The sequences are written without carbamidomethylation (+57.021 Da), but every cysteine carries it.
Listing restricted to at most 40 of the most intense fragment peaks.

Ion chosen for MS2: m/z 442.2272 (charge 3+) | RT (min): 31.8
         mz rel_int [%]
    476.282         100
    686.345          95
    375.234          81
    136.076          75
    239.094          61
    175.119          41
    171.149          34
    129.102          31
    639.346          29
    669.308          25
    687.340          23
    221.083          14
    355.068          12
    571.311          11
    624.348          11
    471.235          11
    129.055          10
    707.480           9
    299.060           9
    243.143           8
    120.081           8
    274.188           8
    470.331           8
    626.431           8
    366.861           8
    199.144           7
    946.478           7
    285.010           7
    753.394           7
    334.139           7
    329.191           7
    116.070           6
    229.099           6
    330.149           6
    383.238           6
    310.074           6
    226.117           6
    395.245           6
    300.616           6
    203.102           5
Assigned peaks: {"136.076": "Imm-Y", "175.119": "y1", "203.102": "int(TT)", "226.117": "b2-NH3", "229.099": "int(PM)", "243.143": "b2", "274.188": "y2", "330.149": "int(PMT)", "375.234": "y3", "471.235": "b4", "476.282": "y4", "639.346": "y5", "669.308": "b6-NH3", "753.394": "y6"}
Top candidate: KNPMTNYTTVR
Reliability: secure
Alternative assignments: none found
PTMs: none
Formula: C56H93N17O18S
Monoisotopic mass: 1323.6605 Da
Bond coverage: 8 of 10

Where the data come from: The sample analysed here came from Homo sapiens. Digestion was done with trypsin. Fragmentation used: HCD.